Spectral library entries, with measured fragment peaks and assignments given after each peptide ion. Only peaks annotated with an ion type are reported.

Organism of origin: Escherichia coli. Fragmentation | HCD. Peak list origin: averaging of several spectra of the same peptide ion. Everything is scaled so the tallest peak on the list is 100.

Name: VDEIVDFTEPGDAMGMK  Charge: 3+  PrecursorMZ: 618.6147
[102.055, 39%] "immonium E"
[120.081, 89%] "immonium F"
[129.103, 22%] "y1-H2O"
[147.113, 29%] "y1"
[187.108, 18%] "a2"
[215.103, 40%] "b2"
[335.176, 17%] "y3"
[344.146, 45%] "b3"
[403.681, 66%] "y8++"
[466.218, 18%] "y4"
[537.250, 17%] "y5"
[709.303, 43%] "y7"
[806.355, 100%] "y8"
Probability: 0.99

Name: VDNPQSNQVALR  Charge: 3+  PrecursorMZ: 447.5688
[101.071, 19%] "immonium Q"
[158.092, 11%] "y1-NH3"
[175.119, 62%] "y1"
[187.108, 16%] "a2"
[215.103, 24%] "b2"
[271.176, 8%] "y2-NH3"
[288.203, 18%] "y2"
[329.145, 19%] "b3"
[359.240, 100%] "y3"
[458.308, 48%] "y4"
[569.341, 10%] "y5-NH3"
[586.367, 16%] "y5"
[787.442, 13%] "y7"
Probability: 0.99